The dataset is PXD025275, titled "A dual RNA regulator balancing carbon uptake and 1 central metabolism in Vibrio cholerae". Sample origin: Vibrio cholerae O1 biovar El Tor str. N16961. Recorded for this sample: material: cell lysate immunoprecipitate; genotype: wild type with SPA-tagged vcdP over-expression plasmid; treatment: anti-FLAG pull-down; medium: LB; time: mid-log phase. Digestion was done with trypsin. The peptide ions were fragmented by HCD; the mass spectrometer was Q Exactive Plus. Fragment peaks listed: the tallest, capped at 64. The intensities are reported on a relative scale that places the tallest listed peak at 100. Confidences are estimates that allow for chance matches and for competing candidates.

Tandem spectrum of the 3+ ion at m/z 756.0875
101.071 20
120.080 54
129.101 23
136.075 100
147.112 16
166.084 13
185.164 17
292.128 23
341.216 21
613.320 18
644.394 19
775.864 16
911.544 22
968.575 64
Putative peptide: LVQVYSGFIYQGPGLVADIVK [0.90]
Modified residues: none; Chemical formula: C108H168N24O29; Calculated mass: 2265.2409 Da; Intensity explained: 89%; Protein's organism: Vibrio cholerae; Precursor neutral mass: 2265.241 Da; Residues whose order the peaks leave open: L1-Q3, V4-Q11, P13-L15, V16-V20
Explained peaks:
* 101.071 = immonium Q
* 120.080 = immonium F
* 129.101 = y1-H2O
* 136.075 = immonium Y
* 147.112 = y1
* 185.164 = a2
* 292.128 = int. YQ
* 341.216 = b3
* 644.394 = y6
* 911.544 = y9
* 968.575 = y10